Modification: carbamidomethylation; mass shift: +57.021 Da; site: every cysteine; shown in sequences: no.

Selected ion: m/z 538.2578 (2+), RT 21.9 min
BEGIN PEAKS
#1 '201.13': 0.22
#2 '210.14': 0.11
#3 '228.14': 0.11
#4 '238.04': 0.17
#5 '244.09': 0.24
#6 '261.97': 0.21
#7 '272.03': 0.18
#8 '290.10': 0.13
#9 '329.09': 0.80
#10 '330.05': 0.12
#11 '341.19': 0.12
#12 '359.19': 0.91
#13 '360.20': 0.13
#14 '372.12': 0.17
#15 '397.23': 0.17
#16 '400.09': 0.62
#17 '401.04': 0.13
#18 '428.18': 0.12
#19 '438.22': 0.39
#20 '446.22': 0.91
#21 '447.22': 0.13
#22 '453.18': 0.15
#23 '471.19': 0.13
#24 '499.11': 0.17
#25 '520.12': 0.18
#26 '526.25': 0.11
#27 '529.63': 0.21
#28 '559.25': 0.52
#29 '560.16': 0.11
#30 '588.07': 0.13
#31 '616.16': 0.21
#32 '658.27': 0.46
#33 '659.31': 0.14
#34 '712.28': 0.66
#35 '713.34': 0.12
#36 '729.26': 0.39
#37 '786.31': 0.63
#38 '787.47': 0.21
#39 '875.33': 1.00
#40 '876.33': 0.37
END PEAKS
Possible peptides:
1) ECGAVISPDK	0.99
Mods: only the fixed ones
Formula: C44H74N12O17S
Calculated mass: 1074.5016 Da
Precursor error: -0.5 ppm
Matched intensity: 60%
Cleavages seen: 6 of 9
Residues whose order the peaks leave open: E1-C2, P8-K10
Assignments:
BEGIN PEAKS
#1 '201.13': 0.22 <n/a>
#2 '210.14': 0.11 <n/a>
#3 '228.14': 0.11 <n/a>
#4 '238.04': 0.17 <n/a>
#5 '244.09': 0.24 <y(2)-H2O>
#6 '261.97': 0.21 <y(2) or a(2)>
#7 '272.03': 0.18 <b(2)-H2O>
#8 '290.10': 0.13 <b(2)>
#9 '329.09': 0.80 <b(3)-H2O>
#10 '330.05': 0.12 <n/a>
#11 '341.19': 0.12 <n/a>
#12 '359.19': 0.91 <y(3)>
#13 '360.20': 0.13 <y(3) 13C>
#14 '372.12': 0.17 <n/a>
#15 '397.23': 0.17 <n/a>
#16 '400.09': 0.62 <b(4)-H2O>
#17 '401.04': 0.13 <b(4)-H2O 13C>
#18 '428.18': 0.12 <y(4)-H2O>
#19 '438.22': 0.39 <n/a>
#20 '446.22': 0.91 <y(4)>
#21 '447.22': 0.13 <y(4) 13C>
#22 '453.18': 0.15 <n/a>
#23 '471.19': 0.13 <n/a>
#24 '499.11': 0.17 <b(5)-H2O>
#25 '520.12': 0.18 <n/a>
#26 '526.25': 0.11 <n/a>
#27 '529.63': 0.21 <n/a>
#28 '559.25': 0.52 <y(5)>
#29 '560.16': 0.11 <y(5) 13C>
#30 '588.07': 0.13 <n/a>
#31 '616.16': 0.21 <n/a>
#32 '658.27': 0.46 <y(6)>
#33 '659.31': 0.14 <y(6) 13C>
#34 '712.28': 0.66 <n/a>
#35 '713.34': 0.12 <n/a>
#36 '729.26': 0.39 <y(7)>
#37 '786.31': 0.63 <y(8)>
#38 '787.47': 0.21 <y(8) 13C>
#39 '875.33': 1.00 <n/a>
#40 '876.33': 0.37 <n/a>
END PEAKS

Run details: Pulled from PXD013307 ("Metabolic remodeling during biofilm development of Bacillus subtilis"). This one is from Bacillus subtilis subsp. subtilis NCIB 3610 = ATCC 6051 = DSM 10. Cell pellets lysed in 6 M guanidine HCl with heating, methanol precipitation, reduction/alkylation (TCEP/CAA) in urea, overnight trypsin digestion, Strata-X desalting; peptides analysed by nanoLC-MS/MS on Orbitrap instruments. The sample: strain: NCIB 3610; material: pellicle biofilm cells; time: 28 h. Proteolytic enzyme: trypsin. Fragmentation method: HCD. Fragment masses are of low resolution, good to about 0.5 m/z.